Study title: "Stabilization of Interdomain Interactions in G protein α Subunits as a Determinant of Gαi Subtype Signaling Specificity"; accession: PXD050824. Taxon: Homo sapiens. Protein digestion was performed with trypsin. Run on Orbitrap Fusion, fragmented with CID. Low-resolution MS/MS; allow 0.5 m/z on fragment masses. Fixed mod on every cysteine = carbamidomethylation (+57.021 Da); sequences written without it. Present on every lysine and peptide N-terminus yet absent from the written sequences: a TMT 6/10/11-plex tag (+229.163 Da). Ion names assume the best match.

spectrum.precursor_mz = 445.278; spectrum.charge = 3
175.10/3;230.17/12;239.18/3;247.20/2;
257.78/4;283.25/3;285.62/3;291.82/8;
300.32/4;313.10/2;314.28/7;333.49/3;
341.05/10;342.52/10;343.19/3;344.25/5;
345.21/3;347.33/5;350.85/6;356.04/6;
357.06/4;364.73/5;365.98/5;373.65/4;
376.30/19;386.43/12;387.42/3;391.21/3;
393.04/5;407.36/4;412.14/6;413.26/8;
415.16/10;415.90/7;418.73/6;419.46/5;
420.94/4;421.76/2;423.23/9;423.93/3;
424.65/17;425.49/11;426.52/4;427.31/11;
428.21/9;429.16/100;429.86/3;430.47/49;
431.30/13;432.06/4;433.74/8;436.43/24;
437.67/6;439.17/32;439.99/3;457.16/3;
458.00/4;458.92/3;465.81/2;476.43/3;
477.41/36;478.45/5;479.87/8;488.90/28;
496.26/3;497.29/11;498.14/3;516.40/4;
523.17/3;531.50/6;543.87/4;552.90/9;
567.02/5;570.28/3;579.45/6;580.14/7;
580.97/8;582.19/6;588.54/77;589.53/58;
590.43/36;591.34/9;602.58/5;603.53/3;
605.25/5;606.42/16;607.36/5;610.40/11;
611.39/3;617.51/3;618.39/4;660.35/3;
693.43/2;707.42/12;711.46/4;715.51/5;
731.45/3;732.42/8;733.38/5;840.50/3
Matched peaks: 376.30 y1 +K, 477.41 y2 +T, 606.42 y3 +E, 707.42 y4 +T, 386.43 b1 +R, 429.16 b5++, 479.87 b6++ +T, 497.29 b2-NH3, 610.40 b3-NH3, 439.17 precursor-H2O+++, 387.42 b1 isotope, 478.45 y2 isotope, 498.14 b2-NH3 isotope, 607.36 y3 isotope, 611.39 b3-NH3 isotope
Putative IDs:
- RQITETK [confident, 99%]
Formula: C52[13C]8H106N14[15N]2O17
Monoisotopic mass: 1332.8131 Da
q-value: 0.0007
Protein match: Ras-associated and pleckstrin homology domains-containing protein 1 (RAPH1, Q70E73)
Residues: 110-116
Neutral mass: 1332.812 Da